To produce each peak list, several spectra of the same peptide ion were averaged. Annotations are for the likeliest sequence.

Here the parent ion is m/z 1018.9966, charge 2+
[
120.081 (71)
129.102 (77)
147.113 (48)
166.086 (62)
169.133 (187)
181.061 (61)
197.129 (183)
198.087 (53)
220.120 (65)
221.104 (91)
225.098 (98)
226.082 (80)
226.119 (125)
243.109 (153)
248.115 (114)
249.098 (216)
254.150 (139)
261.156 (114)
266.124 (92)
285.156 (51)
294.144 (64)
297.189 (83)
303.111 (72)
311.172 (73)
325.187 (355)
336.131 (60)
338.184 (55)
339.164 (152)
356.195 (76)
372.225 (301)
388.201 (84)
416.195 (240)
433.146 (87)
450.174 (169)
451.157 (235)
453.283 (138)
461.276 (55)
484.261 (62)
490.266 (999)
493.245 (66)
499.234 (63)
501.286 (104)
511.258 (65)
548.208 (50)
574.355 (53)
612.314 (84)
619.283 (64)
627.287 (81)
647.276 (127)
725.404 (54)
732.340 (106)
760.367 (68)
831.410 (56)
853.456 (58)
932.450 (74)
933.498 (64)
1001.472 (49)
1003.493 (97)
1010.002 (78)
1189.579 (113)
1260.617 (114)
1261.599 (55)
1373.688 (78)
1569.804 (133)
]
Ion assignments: 129.10: y1-H2O, 147.11: y1, 248.12: b2-H2O, 249.10: b2-NH3, 266.12: b2, 336.13: b3-NH3, 372.23: y3, 416.20: int. AWAS, 450.17: b4-H2O, 451.16: b4-NH3, 493.25: y9-H2O^2+, 548.21: b5-NH3, 647.28: b6-NH3, 732.34: y6, 760.37: b7-NH3, 831.41: b8-NH3, 932.45: y8, 1003.49: y9, 1010.00: prec-H2O^2+, 1189.58: y10, 1260.62: y11, 1373.69: y12, 1569.80: y14
Matches:
* QHSDPVLAWASIMNDPQK (0.99)
Modified residues: none
Monoisotopic mass: 2035.9786 Da
Matched intensity: 37%
Bond coverage: 10 of 17
Source protein: Respiratory nitrate reductase 2 alpha chain (narZ, P19319)
Protein positions: 128-145
Protein's organism: Escherichia coli
Residues whose order the peaks leave open: Q1-H2, S3-D4, P5-V6, S11-I12, M13-D15, P16-Q17

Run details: Sample organism: Escherichia coli. Fragmentation technique: HCD.